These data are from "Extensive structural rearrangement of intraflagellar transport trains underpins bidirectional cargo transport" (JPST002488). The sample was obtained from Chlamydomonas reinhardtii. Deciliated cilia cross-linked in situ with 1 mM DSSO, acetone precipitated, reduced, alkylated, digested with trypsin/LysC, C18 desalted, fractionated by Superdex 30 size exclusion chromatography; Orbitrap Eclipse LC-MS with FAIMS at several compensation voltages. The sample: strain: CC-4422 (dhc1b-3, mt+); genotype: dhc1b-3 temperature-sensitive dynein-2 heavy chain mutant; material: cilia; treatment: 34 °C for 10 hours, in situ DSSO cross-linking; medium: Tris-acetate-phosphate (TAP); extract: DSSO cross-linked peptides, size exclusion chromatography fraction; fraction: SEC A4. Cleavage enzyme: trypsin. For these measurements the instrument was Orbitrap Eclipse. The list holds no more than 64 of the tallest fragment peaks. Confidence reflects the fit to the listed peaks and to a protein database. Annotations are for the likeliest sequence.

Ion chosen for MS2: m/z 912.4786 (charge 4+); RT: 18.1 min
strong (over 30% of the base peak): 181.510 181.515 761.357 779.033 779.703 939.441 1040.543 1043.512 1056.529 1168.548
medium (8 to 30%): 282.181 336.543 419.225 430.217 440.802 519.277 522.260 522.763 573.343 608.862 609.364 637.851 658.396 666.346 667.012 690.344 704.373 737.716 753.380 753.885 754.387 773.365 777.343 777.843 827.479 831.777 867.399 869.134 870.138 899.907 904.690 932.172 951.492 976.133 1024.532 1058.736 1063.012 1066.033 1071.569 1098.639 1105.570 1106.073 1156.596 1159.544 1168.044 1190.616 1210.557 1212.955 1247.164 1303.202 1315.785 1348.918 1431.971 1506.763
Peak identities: y9++ (430.217); y11 (1043.512); y11++ (522.260); y12 (1156.596); b16 (1506.763); b16++ (753.885); b22+++ (666.346); b25++ (1105.570); y11++ M+1 (522.763); b16++ M+1 (754.387); b25++ M+1 (1106.073)
Ranking: {"HRLAATTTATDAGPAAPPAAGPAAAPALLPSPGADVSASR": 0.60, "another sequence or form": 0.40}
Observed mass: 3645.885 Da